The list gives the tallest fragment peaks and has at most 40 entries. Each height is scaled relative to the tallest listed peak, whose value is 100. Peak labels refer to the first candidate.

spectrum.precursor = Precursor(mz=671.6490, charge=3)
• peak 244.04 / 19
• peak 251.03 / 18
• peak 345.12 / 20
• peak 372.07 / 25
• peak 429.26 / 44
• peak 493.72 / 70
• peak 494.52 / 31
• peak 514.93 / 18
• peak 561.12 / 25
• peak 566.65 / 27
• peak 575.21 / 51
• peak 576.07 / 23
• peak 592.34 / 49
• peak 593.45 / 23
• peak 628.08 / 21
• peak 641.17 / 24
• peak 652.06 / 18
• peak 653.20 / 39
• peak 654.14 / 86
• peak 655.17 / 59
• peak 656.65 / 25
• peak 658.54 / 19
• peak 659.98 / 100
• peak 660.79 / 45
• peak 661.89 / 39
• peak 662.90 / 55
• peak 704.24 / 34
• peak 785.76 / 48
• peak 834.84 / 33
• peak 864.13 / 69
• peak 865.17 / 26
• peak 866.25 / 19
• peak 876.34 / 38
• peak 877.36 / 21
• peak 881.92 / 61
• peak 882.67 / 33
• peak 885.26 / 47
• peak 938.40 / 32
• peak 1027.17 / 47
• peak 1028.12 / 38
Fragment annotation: 244.04 [y2], 251.03 [b2 or b4^2], 345.12 [y3], 372.07 [b6^2], 429.26 [b7^2], 493.72 [b8^2], 566.65 [b9-17^2 or b9-18^2], 575.21 [b9^2], 704.24 [y6], 785.76 [b12^2], 834.84 [b13^2], 864.13 [y7], 865.17 [y7 13C], 881.92 [y14^2], 885.26 [b14^2], 938.40 [y15^2], 1027.17 [y8], 1028.12 [y8 13C]
Sequences that fit:
#1 HLIHNQNEYC[+57.0215]MEVTPK	confident
Modified residues: carbamidomethylation on C10
Chemical formula: C86H133N25O27S2
Mass error: +0.4 ppm
Intensity explained: 47%
Backbone bonds with an ion: 10 of 15
Protein: UTP--glucose-1-phosphate uridylyltransferase (KP509_39G026800, A0A8T2PZY5)

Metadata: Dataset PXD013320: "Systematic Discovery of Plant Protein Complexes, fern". Species: Ceratopteris richardii. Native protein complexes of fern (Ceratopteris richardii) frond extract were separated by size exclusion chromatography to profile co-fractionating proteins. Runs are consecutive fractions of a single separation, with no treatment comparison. Conditions of this sample: run type: fraction series; material: frond extract; extract: native extract, size exclusion chromatography. The proteins underwent trypsin digestion. The spectra were recorded on Orbitrap Fusion. Fragments were measured at unit resolution, so match them within 0.5 m/z.